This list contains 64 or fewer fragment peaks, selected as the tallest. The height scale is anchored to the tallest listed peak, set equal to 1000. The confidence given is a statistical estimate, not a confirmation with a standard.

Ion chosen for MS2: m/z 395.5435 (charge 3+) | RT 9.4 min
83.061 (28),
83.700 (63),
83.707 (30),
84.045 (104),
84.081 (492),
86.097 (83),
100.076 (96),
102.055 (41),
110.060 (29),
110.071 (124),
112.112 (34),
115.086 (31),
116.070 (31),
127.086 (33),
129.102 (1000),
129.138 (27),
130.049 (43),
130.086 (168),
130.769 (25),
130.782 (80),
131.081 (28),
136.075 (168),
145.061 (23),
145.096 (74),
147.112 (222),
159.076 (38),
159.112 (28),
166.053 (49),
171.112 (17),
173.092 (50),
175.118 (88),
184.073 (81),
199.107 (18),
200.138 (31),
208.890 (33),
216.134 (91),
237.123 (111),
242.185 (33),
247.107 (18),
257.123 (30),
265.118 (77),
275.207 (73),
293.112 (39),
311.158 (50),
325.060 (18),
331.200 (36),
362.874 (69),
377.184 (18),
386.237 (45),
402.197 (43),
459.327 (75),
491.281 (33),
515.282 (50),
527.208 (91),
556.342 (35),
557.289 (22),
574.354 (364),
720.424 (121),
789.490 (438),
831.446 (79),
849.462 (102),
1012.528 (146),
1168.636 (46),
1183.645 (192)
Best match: ATYETKESKK
Estimated probability: 0.99
Precursor error: +0.2 ppm
Explained intensity: 46%
Bonds covered: 7 of 9
Observed mass: 1183.609 Da
Ions assigned: {"Imm-E-H2O": 84.045, "Imm-K-NH3": 84.081, "Imm-E": 102.055, "y1-H2O": 129.102, "y1-NH3": 130.086, "Imm-Y": 136.075, "a2": 145.096, "y1": 147.112, "b2": 173.092, "y2": 275.207, "y4": 491.281, "y9++": 557.289, "y6": 720.424, "y7": 849.462, "y8": 1012.528}

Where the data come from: Species: Homo sapiens. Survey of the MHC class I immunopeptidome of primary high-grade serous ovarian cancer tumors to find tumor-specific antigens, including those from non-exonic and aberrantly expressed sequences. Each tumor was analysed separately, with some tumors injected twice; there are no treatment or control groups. Sample details: material: ovarian tumor tissue; clinical group: high-grade serous ovarian carcinoma; extract: MHC class I immunoprecipitated peptides (W6/32). The peptides under study were measured in the absence of a protease digestion step. MS instrument: Q Exactive HF.